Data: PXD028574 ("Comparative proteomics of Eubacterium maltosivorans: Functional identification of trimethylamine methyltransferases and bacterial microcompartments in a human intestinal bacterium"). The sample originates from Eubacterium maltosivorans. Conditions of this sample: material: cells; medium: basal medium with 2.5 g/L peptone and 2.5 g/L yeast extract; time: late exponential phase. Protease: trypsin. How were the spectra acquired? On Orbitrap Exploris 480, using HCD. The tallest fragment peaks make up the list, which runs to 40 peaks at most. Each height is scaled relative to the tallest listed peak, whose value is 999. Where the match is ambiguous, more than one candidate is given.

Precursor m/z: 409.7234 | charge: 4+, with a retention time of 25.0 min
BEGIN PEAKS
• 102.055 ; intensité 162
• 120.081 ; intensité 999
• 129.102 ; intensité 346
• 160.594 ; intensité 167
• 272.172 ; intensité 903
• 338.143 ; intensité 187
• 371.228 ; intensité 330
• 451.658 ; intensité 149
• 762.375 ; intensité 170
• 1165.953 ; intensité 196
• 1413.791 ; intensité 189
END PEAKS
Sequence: KEIVEFKVDEFPR (good, 90%)
Molecular formula: C76H118N18O22
Calculated mass: 1634.8668 Da
Matched intensity: 67%
Bonds covered: 3 of 12
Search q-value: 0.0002
Species: Eubacterium maltosivorans
Precursor neutral mass: 1634.864 Da
Annotated peaks: 102.055 -> immonium E, 120.081 -> immonium F, 272.172 -> y2, 371.228 -> b3, 762.375 -> y6